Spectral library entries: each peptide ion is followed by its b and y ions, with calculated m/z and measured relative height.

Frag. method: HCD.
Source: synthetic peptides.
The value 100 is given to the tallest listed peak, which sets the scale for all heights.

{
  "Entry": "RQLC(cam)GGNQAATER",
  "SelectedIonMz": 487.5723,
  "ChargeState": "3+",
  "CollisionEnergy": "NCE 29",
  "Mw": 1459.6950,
  "ms2": [[175.119, 16.3, "y1"], [238.627, 0.8, "y4 2+"], [279.644, 1.1, "b4 2+"], [285.167, 20.6, "b2"], [304.162, 8.1, "y2"], [308.155, 2.3, "b5 2+"], [336.666, 2.6, "b6 2+"], [338.175, 1.1, "y6 2+"], [393.687, 11.3, "b7 2+"], [398.251, 56.4, "b3"], [405.209, 38.6, "y3"], [457.717, 27.2, "b8 2+"], [476.246, 100.0, "y4"], [493.235, 8.8, "b9 2+"], [547.283, 75.3, "y5"], [558.282, 25.5, "b4"], [615.303, 13.9, "b5"], [672.325, 20.1, "b6"], [675.342, 14.4, "y6"], [786.368, 17.8, "b7"], [789.385, 4.4, "y7"], [846.406, 2.3, "y8"], [903.428, 5.2, "y9"], [914.426, 4.8, "b8"]]
}

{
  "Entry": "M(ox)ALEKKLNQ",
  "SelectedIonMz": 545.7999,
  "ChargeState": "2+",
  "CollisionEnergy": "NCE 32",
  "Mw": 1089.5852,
  "ms2": [[147.076, 92.9, "y1"], [219.080, 92.4, "b2"], [261.119, 44.1, "y2"], [332.164, 74.4, "b3"], [374.203, 6.4, "y3"], [415.744, 4.5, "b7 2+"], [436.764, 41.1, "y7 2+"], [461.206, 16.6, "b4"], [472.282, 26.1, "y8 2+"], [472.765, 23.6, "b8 2+"], [502.298, 49.3, "y4"], [630.393, 74.6, "y5"], [717.396, 17.5, "b6"], [759.436, 100.0, "y6"], [830.480, 22.8, "b7"], [872.520, 75.1, "y7"], [943.557, 20.5, "y8"], [944.523, 22.7, "b8"]]
}

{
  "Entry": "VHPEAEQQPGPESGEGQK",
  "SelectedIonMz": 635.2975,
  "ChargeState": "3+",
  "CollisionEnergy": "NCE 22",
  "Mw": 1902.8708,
  "ms2": [[147.113, 1.9, "y1"], [237.135, 6.5, "b2"], [332.158, 2.7, "b6 2+"], [396.188, 20.8, "b7 2+"], [416.196, 11.2, "y8 2+"], [460.217, 38.4, "b8 2+"], [493.233, 100.0, "y10 2+"], [508.743, 4.0, "b9 2+"], [518.257, 2.1, "y5"], [534.267, 2.7, "b5"], [537.254, 8.7, "b10 2+"], [557.262, 4.8, "y11 2+"], [605.289, 6.7, "y6"], [621.291, 3.6, "y12 2+"], [663.310, 12.3, "b6"], [791.368, 14.1, "b7"], [831.384, 16.1, "y8"], [834.379, 7.2, "y16 2+"], [888.406, 7.4, "y9"], [919.427, 33.7, "b8"], [985.458, 53.1, "y10"], [1073.501, 2.9, "b10"]]
}